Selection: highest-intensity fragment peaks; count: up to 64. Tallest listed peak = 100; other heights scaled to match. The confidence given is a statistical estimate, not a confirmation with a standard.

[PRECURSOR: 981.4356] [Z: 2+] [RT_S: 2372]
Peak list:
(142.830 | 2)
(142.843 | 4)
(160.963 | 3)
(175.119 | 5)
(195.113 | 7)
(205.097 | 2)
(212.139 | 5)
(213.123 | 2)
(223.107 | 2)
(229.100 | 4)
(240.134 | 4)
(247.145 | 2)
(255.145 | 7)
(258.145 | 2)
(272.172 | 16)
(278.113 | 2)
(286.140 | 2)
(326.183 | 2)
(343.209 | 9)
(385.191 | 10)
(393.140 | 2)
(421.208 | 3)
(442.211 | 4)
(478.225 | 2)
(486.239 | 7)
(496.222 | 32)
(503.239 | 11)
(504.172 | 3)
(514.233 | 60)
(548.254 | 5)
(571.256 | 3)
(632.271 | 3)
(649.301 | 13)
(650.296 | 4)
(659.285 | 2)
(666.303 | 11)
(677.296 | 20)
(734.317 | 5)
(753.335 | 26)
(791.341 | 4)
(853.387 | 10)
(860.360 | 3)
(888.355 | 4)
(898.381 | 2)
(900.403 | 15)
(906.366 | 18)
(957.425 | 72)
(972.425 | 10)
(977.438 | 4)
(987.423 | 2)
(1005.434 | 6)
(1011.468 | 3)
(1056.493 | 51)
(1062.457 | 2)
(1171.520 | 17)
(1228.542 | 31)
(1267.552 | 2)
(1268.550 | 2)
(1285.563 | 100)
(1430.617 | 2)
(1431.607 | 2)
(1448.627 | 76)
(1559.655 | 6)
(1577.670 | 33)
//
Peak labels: 175.119 -> y1 +R, 272.172 -> y2 +P, 343.209 -> y3 +A, 503.239 -> y4 +C(cam), 666.303 -> y5 +Y, 753.335 -> y6 +S, 900.403 -> y7 +F, 957.425 -> y8 +G, 1056.493 -> y9 +V, 1171.520 -> y10 +D, 1228.542 -> y11 +G, 1285.563 -> y12 +G, 1448.627 -> y13 +Y, 1577.670 -> y14 +E, 853.387 -> y15++ +K, 385.191 -> b3 +C(pyrocam)LK, 514.233 -> b4 +E, 677.296 -> b5 +Y, 734.317 -> b6 +G, 791.341 -> b7 +G, 906.366 -> b8 +D, 1005.434 -> b9 +V, 1062.457 -> b10 +G, 255.145 -> y2-NH3, 326.183 -> y3-NH3, 1267.552 -> y12-H2O, 1430.617 -> y13-H2O, 1431.607 -> y13-NH3, 1559.655 -> y14-H2O, 496.222 -> b4-H2O, 659.285 -> b5-H2O, 888.355 -> b8-H2O, 987.423 -> b9-H2O, 229.100 -> a2, 486.239 -> a4, 649.301 -> a5, 977.438 -> a9, 972.425 -> prec-H2O++, 205.097 -> internal-GF, 240.134 -> internal-KE-H2O, 258.145 -> internal-KE, 278.113 -> internal-YGG, 393.140 -> internal-YGGD, 421.208 -> internal-KEY, 1268.550 -> y12-H2O isotope
Top hit: C(pyrocam)LKEYGGDVGFSYC(cam)APR
Certainty: moderate
Not ruled out: none

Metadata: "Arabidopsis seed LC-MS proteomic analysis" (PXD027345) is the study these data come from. The sample was obtained from Arabidopsis thaliana. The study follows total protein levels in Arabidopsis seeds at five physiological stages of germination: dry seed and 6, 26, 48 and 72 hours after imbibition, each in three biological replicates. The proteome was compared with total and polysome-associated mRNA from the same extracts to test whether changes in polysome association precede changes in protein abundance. The sample: strain: Columbia-0; material: germinating seeds; genotype: wild type; extract: total protein, chloroform/methanol precipitation, tryptic digest. Proteins were digested with trypsin. Fragment spectra were generated by HCD and measured on Q Exactive HF.